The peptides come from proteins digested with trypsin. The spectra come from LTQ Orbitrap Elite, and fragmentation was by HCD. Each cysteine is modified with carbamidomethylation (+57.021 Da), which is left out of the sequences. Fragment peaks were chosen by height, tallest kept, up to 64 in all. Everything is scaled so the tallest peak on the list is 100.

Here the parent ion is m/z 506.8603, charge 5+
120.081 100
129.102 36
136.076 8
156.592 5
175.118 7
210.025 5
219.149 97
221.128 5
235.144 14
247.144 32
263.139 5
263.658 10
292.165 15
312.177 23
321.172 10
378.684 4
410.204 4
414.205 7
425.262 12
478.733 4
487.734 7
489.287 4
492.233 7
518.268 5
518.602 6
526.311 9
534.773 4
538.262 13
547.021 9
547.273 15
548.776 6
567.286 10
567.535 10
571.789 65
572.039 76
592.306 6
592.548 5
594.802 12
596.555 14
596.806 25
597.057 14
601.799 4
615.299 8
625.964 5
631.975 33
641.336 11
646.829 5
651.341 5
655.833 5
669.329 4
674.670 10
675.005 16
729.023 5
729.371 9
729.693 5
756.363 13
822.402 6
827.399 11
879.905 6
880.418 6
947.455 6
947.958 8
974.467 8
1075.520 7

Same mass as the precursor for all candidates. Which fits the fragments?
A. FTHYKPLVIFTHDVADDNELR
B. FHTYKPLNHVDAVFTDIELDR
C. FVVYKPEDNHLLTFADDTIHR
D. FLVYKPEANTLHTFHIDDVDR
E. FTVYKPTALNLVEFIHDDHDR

(C)
The b and y ions that match come to 2 for A, 2 for B, 26 for C, 2 for D and 1 for E.

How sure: 99%
Marked peaks: y1 175.118; y2 312.177; y2²⁺ 156.592; y3 425.262; y4 526.311; y4²⁺ 263.658; y5 641.336; y5²⁺ 321.172; y6 756.363; y6²⁺ 378.684; y7 827.399; y7²⁺ 414.205; y8 974.467; y8²⁺ 487.734; y9 1075.520; y9²⁺ 538.262; y10²⁺ 594.802; y11²⁺ 651.341; y13³⁺ 518.268; y16²⁺ 947.455; y16³⁺ 631.975; y17³⁺ 674.670; y18³⁺ 729.023; b2 247.144; b10²⁺ 615.299; b15³⁺ 592.306; y8-H2O²⁺ 478.733; a2 219.149; internal VY-CO 235.144; internal VY 263.139; internal YK 292.165; F immonium 120.081; Y immonium 136.076; y13³⁺ M+1 518.602; y17³⁺ M+1 675.005; y16²⁺ M+1 947.958